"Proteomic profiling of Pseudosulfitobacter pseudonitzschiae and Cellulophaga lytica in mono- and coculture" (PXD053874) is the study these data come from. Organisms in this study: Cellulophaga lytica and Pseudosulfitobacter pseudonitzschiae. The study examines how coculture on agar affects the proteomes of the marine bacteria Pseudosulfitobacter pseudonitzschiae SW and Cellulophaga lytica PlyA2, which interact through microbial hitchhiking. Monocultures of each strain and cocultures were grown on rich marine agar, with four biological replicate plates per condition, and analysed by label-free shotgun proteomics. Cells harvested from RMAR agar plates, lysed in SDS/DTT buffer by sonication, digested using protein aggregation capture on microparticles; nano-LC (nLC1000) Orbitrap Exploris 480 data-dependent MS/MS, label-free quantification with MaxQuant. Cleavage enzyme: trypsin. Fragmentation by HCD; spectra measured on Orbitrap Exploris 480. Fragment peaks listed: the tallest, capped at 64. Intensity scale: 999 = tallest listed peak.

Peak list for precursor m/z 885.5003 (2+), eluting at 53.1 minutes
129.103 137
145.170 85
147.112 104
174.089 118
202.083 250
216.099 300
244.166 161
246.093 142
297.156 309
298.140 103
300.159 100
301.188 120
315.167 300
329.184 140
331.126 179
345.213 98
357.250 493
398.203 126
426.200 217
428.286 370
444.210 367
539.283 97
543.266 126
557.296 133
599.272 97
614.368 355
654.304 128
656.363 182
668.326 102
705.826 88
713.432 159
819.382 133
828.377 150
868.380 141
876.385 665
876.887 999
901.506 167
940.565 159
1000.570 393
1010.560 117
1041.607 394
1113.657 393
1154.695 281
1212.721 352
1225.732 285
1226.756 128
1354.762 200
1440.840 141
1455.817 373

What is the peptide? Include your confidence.
NSITEALTNIVWAPLK, 99%

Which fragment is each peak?
129.103: y1-H2O, 147.112: y1, 174.089: a2, 202.083: b2, 297.156: b3-H2O, 298.140: b3-NH3, 315.167: b3, 357.250: y3, 398.203: b4-H2O, 428.286: y4, 599.272: b6-NH3, 614.368: y5, 713.432: y6, 940.565: y8, 1041.607: y9, 1154.695: y10, 1225.732: y11, 1354.762: y12, 1455.817: y13
Likely also present: SGAIDIVIVDSVAALTPK, 2+, precursor 885.01. Ions: 216.099: b3, 244.166: y2, 329.184: b4, 345.213: y3, 444.210: b5, 557.296: b6, 656.363: b7, 1000.570: y10, 1113.657: y11, 1212.721: y12, 1440.840: y14